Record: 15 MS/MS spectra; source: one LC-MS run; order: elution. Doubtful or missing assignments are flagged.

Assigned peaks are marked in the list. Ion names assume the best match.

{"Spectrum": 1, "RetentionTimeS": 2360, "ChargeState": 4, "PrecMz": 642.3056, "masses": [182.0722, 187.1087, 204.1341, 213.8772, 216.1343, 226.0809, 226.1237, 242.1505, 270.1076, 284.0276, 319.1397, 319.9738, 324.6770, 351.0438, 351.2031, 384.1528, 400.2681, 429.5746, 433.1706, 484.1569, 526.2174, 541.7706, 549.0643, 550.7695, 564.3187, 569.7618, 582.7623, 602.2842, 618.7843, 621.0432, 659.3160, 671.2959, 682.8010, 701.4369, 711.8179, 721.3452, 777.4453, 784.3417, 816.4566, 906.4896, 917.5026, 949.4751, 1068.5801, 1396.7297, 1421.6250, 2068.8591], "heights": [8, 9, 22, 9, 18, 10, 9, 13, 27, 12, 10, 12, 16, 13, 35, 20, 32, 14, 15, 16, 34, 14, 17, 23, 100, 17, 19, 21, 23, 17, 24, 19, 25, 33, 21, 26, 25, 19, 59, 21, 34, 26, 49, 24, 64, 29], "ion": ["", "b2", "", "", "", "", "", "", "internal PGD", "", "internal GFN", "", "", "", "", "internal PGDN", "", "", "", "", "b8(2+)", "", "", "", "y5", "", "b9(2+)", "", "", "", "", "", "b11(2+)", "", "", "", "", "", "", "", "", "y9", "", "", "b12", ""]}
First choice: SVEM[+15.9949]HH[+57.0215]EQLAEGVPGDNVGFNVK
Confidence: long shot
Not ruled out: SVEM[+15.9949]H[+57.0215]HEQLAEGVPGDNVGFNVK, long shot; SVEM[+15.9949]HHE[+57.0215]QLAEGVPGDNVGFNVK, long shot; SVE[+57.0215]M[+15.9949]HHEQLAEGVPGDNVGFNVK, long shot
The peaks do not settle the modification site.
Measured neutral mass: 2565.193 Da

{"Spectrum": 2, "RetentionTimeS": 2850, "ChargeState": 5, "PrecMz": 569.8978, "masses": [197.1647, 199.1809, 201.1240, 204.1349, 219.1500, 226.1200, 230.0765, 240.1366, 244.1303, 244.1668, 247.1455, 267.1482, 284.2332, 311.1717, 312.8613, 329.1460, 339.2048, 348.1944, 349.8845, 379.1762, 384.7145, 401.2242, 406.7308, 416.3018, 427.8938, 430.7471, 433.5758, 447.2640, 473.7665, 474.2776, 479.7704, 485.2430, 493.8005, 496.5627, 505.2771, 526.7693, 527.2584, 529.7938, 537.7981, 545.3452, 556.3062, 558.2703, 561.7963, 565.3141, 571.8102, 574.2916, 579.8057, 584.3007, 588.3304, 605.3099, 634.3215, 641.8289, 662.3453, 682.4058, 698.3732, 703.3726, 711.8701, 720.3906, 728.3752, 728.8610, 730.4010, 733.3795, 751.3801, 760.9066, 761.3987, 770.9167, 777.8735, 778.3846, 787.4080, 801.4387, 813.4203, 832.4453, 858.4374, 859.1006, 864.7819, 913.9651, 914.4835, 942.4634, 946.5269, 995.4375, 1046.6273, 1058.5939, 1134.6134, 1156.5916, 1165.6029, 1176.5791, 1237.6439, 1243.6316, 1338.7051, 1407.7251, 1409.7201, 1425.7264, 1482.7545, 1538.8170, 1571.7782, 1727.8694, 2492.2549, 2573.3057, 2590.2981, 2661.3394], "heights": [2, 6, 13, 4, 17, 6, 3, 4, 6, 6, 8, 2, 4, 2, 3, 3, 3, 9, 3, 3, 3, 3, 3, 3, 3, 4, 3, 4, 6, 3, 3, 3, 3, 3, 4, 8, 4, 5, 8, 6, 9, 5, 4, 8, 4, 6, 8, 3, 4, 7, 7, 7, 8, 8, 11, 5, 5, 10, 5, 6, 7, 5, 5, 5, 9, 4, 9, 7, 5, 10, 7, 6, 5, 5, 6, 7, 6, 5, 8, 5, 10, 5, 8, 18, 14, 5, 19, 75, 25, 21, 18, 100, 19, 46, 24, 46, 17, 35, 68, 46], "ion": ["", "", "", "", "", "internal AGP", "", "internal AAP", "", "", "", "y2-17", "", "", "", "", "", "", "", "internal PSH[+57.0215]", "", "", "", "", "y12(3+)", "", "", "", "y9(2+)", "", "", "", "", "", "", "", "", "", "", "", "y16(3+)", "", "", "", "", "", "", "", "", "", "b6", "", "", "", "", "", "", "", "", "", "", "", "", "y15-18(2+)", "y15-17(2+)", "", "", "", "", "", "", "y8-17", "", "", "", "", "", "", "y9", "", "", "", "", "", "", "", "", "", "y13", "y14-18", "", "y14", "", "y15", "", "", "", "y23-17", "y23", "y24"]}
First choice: LAAPSH[+57.0215]WMLDKLSGTYAPRPSAGPHK
Confidence: long shot
Not ruled out: [+57.0215]-LAAPSHWMLDKLSGTYAPRPSAGPHK, long shot
The peaks do not settle the modification site.
Measured neutral mass: 2844.453 Da

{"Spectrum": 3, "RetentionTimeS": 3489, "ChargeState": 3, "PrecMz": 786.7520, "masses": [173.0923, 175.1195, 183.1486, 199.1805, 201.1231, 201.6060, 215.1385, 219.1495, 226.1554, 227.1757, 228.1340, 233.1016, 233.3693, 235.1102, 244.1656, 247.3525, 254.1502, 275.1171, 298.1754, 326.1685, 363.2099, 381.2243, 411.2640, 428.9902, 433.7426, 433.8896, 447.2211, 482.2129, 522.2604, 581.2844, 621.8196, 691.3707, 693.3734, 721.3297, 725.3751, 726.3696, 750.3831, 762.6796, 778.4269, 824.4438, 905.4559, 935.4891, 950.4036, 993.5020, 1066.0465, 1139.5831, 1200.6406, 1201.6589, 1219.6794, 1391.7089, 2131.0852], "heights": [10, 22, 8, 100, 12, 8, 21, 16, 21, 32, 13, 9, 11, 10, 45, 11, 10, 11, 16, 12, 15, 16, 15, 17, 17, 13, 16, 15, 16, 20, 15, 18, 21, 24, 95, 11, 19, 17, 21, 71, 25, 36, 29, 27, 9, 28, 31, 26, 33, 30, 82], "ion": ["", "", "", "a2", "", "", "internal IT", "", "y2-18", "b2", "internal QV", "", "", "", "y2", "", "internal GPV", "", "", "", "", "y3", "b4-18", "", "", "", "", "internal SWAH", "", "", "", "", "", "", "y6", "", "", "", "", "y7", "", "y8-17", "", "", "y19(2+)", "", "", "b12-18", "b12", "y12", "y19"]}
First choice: LITTLTGHEGPVWQVSWAHPK via the M+1 peak
Confidence: very likely
Not ruled out: -
Share of listed intensity explained: 55%
Bonds covered: 7 of 20
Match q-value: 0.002
Measured neutral mass: 2357.234 Da (M+1 peak)

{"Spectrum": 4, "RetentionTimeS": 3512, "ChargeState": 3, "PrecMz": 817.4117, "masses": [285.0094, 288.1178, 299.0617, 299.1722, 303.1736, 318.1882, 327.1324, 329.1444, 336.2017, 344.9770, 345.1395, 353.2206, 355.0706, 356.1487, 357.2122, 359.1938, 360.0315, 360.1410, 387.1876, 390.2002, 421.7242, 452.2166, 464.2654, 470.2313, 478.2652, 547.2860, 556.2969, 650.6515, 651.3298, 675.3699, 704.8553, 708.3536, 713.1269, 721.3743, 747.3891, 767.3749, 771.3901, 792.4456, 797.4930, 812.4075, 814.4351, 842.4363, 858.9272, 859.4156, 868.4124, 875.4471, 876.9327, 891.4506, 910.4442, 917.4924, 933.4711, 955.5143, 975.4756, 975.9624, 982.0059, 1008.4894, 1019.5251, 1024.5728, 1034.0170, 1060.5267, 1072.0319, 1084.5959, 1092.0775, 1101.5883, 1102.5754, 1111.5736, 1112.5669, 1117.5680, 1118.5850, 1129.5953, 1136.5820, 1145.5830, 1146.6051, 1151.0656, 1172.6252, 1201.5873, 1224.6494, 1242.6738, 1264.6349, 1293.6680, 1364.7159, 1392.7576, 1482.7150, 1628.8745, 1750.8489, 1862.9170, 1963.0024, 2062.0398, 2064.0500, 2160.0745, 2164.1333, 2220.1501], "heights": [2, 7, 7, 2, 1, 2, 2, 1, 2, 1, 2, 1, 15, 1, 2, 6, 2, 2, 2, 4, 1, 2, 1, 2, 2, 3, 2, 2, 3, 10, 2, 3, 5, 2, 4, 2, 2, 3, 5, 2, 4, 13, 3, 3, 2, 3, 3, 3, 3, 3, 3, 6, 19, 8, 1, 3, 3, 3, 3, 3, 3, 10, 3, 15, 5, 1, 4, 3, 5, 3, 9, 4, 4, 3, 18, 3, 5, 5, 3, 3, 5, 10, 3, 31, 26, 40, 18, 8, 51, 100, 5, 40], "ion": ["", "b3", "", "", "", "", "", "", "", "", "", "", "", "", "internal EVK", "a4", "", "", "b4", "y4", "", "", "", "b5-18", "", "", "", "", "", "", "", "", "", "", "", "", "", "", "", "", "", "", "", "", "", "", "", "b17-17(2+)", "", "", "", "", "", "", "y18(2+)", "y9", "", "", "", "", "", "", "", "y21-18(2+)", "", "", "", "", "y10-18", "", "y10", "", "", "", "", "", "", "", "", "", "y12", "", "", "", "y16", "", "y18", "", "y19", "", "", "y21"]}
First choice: TEGVTVLGDDVEVKNEIYVN[+0.9840]GAK
Confidence: long shot
Not ruled out: -
Measured neutral mass: 2449.213 Da

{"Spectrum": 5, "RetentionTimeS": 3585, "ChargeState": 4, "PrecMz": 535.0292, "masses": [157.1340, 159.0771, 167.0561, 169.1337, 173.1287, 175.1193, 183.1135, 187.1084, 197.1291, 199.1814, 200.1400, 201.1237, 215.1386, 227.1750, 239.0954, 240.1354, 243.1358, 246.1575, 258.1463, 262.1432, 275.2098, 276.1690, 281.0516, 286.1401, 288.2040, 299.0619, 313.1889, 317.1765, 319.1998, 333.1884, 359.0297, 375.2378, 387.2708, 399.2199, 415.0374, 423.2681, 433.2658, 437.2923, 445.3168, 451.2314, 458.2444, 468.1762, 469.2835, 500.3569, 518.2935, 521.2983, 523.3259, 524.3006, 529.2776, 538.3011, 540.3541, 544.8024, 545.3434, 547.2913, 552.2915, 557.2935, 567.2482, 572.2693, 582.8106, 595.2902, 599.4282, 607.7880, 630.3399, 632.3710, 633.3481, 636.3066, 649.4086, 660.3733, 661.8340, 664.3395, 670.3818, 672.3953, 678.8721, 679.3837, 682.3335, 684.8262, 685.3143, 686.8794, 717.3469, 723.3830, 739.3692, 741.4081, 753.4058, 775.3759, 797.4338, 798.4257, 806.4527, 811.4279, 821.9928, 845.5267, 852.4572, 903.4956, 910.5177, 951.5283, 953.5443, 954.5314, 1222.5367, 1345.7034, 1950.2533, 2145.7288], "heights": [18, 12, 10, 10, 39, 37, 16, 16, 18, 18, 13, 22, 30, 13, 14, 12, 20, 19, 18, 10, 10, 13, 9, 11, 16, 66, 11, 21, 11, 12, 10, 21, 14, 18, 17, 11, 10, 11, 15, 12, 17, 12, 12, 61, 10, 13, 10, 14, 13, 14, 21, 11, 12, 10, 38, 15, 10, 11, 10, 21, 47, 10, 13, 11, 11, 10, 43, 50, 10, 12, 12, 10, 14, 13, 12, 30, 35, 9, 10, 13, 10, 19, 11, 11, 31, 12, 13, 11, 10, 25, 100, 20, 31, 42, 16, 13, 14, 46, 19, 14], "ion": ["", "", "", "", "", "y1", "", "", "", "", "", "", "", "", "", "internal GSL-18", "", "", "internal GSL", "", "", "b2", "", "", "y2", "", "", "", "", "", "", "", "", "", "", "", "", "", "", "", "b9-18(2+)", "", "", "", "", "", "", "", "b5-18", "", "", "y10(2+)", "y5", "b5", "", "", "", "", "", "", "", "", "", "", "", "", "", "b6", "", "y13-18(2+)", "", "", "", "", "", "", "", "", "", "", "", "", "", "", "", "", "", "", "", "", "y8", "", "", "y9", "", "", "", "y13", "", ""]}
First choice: FKN[+0.9840]GVIMAADHVGSYGSLLR via the M+1 peak
Confidence: likely
Not ruled out: -
Measured neutral mass: 2136.088 Da (M+1 peak)

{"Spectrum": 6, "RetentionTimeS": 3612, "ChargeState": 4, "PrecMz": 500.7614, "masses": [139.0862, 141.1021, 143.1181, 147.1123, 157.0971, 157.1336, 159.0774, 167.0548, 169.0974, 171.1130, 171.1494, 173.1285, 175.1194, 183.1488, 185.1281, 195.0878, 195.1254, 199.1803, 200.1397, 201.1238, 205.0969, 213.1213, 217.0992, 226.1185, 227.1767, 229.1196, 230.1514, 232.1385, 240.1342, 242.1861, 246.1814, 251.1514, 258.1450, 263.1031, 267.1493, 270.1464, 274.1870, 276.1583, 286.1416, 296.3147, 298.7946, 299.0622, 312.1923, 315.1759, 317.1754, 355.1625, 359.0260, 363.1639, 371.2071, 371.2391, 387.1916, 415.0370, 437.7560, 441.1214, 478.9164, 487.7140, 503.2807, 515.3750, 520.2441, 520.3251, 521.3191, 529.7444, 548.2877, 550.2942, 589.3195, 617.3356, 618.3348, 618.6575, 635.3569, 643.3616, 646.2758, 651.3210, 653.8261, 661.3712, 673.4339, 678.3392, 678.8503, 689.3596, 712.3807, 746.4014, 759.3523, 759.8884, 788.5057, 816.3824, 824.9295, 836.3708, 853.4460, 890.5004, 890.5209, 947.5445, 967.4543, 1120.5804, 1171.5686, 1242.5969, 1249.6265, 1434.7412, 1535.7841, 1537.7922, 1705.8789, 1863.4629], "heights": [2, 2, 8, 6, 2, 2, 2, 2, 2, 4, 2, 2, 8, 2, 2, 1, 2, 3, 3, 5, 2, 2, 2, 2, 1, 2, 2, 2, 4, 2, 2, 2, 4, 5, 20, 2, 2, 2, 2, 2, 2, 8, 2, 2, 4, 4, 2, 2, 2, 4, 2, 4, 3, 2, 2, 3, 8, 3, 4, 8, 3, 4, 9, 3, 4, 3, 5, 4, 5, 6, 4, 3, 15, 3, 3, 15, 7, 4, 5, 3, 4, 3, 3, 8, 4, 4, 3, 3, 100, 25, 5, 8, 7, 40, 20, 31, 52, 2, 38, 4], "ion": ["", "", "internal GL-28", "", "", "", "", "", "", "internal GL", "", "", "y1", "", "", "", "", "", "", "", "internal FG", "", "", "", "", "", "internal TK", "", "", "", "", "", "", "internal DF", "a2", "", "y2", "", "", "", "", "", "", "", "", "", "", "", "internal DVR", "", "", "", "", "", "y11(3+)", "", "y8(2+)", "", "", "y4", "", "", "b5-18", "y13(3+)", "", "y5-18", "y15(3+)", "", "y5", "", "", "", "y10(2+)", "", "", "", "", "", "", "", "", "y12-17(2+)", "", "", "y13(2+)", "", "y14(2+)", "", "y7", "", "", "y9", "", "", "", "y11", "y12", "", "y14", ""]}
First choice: FFGLTKE[+57.0215]DDVRDFVVR
Confidence: toss-up
Not ruled out: FFGLTKED[+57.0215]DVRDFVVR, long shot
The peaks do not settle the modification site.
Measured neutral mass: 1999.016 Da

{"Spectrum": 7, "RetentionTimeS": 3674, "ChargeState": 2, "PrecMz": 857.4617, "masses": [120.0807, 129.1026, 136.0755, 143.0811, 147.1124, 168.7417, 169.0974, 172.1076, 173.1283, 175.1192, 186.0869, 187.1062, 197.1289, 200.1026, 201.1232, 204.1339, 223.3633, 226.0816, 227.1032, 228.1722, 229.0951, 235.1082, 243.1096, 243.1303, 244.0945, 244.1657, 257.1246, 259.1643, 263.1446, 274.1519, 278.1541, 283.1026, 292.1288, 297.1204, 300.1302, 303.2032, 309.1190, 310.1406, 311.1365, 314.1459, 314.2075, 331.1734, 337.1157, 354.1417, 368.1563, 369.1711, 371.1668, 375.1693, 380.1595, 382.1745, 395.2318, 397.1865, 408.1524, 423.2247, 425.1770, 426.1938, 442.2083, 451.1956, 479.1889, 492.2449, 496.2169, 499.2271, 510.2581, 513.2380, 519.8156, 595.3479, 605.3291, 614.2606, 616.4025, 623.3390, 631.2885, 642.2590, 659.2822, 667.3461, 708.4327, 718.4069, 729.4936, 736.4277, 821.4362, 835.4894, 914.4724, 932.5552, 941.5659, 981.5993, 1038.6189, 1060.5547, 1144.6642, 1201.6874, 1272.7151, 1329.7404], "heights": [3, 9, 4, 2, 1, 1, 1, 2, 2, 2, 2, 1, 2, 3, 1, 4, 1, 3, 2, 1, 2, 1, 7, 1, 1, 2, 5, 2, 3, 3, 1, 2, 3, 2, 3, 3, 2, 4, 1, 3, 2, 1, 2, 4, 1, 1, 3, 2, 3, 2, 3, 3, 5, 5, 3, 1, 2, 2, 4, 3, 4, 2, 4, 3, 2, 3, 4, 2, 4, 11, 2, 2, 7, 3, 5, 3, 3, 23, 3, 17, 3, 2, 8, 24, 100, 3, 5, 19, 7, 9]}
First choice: unknown
Measured neutral mass: 1712.909 Da

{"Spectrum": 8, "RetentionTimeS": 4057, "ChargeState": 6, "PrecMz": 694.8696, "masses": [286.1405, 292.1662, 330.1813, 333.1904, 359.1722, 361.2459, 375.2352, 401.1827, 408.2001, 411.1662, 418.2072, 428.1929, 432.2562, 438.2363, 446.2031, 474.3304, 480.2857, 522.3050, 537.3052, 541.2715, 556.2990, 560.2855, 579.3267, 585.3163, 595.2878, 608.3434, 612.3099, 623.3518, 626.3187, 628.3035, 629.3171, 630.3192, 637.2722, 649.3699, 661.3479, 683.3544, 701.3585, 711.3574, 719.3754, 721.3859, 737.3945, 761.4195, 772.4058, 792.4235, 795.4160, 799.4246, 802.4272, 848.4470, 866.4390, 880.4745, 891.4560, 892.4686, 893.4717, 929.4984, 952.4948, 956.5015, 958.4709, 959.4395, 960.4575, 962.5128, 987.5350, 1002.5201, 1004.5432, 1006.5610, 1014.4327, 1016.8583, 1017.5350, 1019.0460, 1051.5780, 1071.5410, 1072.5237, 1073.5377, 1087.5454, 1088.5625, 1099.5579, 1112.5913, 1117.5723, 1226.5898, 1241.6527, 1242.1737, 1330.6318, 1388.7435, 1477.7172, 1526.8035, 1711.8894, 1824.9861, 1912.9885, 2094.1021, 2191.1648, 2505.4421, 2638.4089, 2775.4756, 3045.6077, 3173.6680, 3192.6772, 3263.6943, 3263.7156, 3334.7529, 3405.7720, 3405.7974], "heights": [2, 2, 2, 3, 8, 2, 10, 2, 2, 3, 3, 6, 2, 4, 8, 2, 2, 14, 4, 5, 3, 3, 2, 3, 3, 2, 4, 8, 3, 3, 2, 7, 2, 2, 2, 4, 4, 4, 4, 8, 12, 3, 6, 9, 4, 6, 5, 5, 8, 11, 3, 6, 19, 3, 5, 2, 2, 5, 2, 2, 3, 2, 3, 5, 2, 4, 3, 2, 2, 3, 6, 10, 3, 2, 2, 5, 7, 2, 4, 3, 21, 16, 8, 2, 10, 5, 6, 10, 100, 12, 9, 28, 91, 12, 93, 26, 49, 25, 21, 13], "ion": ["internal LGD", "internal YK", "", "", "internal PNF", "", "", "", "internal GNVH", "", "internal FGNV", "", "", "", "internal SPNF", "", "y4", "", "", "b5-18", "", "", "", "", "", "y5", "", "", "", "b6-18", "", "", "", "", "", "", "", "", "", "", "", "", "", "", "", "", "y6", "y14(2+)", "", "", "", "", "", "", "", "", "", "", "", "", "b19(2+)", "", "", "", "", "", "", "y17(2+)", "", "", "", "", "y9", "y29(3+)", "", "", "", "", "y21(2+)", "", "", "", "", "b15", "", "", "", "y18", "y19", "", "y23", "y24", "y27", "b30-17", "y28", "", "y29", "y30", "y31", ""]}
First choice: ISPNFSIAAAFGNVHGVYKPGNVQLRPEILGDH[+57.0215]QVYAK
Confidence: long shot
Not ruled out: -
Measured neutral mass: 4163.174 Da

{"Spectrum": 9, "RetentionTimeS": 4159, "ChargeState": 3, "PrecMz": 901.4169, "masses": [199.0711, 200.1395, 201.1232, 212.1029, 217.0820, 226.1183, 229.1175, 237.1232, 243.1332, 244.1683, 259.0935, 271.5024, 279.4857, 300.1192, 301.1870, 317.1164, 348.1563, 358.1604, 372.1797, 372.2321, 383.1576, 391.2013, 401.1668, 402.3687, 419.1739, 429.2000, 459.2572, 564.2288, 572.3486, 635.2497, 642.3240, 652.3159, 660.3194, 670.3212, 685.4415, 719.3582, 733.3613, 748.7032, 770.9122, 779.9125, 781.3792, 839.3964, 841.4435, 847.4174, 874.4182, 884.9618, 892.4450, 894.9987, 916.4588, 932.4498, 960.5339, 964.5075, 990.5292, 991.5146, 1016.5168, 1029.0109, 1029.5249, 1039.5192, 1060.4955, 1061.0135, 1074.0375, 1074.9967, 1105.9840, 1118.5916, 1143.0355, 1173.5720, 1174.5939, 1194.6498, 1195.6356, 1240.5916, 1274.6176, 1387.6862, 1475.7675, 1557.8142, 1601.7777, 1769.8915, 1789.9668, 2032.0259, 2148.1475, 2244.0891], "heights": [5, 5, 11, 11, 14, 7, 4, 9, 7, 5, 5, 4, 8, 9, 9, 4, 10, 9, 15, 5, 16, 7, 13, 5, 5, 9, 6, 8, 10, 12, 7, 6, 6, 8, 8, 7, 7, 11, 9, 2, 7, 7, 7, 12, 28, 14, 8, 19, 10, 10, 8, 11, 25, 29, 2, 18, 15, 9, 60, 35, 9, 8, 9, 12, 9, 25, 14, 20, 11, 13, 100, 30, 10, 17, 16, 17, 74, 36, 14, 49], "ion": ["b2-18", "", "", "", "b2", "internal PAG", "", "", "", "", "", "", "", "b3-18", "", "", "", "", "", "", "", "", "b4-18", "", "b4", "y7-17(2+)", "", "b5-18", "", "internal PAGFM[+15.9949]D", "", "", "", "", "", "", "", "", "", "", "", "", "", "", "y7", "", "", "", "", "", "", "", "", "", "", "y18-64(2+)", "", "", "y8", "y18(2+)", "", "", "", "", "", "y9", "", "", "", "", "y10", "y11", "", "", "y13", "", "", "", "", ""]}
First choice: TDTTYPAGFM[+15.9949]DVITLE[+57.0215]ATNEHFR
Confidence: toss-up
Not ruled out: -
Measured neutral mass: 2701.229 Da

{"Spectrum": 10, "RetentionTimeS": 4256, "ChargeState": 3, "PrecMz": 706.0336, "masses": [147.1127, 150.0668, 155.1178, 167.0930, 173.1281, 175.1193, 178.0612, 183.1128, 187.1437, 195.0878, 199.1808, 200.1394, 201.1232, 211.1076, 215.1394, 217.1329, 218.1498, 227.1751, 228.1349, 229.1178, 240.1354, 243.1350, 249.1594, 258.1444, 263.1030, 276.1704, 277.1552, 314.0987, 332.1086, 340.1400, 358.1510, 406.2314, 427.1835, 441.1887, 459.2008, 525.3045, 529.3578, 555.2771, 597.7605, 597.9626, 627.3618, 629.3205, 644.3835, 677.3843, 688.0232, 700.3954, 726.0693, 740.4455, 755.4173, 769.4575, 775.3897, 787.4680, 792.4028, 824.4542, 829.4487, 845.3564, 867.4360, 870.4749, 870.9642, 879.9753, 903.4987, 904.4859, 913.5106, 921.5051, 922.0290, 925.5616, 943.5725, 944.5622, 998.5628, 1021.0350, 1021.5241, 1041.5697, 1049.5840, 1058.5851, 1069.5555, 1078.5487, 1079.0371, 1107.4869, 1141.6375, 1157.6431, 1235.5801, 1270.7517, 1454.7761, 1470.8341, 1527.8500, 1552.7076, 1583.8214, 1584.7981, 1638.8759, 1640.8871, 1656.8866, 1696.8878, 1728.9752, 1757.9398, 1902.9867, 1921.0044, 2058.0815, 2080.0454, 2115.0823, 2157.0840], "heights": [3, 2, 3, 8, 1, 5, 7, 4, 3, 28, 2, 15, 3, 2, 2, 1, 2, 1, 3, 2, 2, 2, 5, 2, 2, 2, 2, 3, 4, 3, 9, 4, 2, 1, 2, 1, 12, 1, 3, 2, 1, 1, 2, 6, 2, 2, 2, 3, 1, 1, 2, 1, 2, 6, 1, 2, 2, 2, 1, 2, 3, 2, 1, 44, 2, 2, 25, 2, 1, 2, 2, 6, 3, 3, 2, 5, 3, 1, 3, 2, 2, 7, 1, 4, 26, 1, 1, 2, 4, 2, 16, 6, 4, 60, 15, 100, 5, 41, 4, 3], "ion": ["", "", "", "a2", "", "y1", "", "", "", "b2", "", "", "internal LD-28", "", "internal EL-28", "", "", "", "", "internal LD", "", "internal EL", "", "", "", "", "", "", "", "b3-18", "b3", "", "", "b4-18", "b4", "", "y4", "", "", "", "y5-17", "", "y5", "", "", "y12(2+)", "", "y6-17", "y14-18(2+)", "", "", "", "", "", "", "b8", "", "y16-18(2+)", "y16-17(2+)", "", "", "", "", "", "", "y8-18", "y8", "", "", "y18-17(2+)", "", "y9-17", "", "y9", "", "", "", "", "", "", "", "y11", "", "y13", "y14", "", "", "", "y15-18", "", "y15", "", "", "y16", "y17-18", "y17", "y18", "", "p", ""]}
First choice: GHYTEGAELVDSVLDVVRR via the M+1 peak
Confidence: near certain
Not ruled out: -
Share of listed intensity explained: 60%
Bonds covered: 13 of 18
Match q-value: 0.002
Measured neutral mass: 2115.079 Da (M+1 peak)

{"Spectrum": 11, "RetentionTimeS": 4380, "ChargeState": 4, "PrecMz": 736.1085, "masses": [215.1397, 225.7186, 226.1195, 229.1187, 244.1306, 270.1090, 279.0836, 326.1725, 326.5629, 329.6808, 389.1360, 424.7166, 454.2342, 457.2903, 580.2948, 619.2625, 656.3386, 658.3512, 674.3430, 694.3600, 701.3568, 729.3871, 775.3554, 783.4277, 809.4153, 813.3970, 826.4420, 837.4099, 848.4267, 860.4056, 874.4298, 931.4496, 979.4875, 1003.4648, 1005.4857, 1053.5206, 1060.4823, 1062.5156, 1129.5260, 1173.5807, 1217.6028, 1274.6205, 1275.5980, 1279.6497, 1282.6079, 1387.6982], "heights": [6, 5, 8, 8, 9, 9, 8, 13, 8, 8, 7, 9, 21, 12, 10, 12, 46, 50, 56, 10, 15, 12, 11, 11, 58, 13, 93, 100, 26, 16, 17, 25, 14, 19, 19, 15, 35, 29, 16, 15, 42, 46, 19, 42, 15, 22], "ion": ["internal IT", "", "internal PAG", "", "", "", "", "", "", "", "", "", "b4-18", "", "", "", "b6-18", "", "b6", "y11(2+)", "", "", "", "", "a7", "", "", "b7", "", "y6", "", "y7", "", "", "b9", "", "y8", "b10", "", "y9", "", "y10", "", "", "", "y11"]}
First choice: VRTDTTYPAGFMDVITLEATNEH[+57.0215]FR
Confidence: long shot
Not ruled out: VRTDTTYPAGFMDVITLEATNE[+57.0215]HFR, long shot
The peaks do not settle the modification site.
Measured neutral mass: 2940.405 Da

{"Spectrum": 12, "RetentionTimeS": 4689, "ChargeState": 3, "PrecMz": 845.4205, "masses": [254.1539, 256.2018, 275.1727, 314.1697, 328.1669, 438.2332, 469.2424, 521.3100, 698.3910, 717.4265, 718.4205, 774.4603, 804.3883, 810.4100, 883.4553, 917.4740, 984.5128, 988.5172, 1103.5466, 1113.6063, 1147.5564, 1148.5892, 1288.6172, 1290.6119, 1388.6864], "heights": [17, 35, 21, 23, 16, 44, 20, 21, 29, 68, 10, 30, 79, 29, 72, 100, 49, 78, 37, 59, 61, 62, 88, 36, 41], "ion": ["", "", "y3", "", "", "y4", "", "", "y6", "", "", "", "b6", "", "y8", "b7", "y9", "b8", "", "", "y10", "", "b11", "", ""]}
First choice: [+27.9949]-LREETFIANEGVYTGQFIYAGK
Confidence: long shot
Not ruled out: LREET[+27.9949]FIANEGVYTGQFIYAGK, long shot
The peaks do not settle the modification site.
Measured neutral mass: 2533.240 Da

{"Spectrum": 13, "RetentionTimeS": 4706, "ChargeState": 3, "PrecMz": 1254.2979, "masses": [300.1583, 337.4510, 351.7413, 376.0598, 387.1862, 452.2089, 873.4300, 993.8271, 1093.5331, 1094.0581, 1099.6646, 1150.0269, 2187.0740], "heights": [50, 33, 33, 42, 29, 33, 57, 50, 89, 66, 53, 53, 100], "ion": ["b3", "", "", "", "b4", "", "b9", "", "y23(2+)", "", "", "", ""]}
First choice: DIASTLANSPNITYLPNGGAGGSDSDGSKNSLLLNIGR via the M+1 peak
Confidence: toss-up
Not ruled out: -
Measured neutral mass: 3759.872 Da (M+1 peak)

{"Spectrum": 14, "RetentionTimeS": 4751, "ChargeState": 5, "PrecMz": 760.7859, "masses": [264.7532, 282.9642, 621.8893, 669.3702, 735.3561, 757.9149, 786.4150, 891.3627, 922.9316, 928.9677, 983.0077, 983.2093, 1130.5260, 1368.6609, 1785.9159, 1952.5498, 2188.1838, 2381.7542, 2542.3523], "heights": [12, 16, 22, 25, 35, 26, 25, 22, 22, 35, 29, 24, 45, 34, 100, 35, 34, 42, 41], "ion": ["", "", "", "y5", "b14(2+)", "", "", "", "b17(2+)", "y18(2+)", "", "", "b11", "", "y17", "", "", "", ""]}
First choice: LDAGM[+15.9949]RPGSTQPLEFLDVAGGTGDIAFGLLDH[+57.0215]AEKK
Confidence: long shot
Not ruled out: LDAGM[+15.9949]RPGSTQPLEFLDVAGGTGDIAFGLLDHAE[+57.0215]KK, long shot; LDAGM[+15.9949]RPGSTQPLEFLDVAGGTGDIAFGLLDHAEK[+57.0215]K, long shot
The peaks do not settle the modification site.
Measured neutral mass: 3798.893 Da

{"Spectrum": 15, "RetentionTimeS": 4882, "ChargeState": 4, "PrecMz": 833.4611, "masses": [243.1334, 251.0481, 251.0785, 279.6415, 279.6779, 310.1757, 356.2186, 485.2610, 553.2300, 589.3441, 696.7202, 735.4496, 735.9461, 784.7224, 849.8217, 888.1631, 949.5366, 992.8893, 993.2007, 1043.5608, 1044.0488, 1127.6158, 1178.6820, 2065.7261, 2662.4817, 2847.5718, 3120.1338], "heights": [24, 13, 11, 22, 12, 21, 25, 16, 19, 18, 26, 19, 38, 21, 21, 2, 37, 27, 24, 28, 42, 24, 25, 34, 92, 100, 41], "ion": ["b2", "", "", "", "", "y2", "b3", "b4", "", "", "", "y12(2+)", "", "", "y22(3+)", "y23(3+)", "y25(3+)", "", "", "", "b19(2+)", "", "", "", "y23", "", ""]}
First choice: T[+27.9949]LLEAIDAIEPPTRPTDKPLRLPLQDVYK
Confidence: long shot
Not ruled out: [+27.9949]-TLLEAIDAIEPPTRPTDKPLRLPLQDVYK, long shot
The peaks do not settle the modification site.
Measured neutral mass: 3329.815 Da

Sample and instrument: The specimen is from Candida albicans. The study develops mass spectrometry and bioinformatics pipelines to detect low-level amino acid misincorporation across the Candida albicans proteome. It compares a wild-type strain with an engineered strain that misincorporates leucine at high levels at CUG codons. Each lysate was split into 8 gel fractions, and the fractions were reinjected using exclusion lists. Sample details: strain: T0; genotype: wild type; material: cells; medium: YPD; time: exponential phase (OD 1.0-1.5). Proteins were digested with trypsin. Spectra from Q Exactive.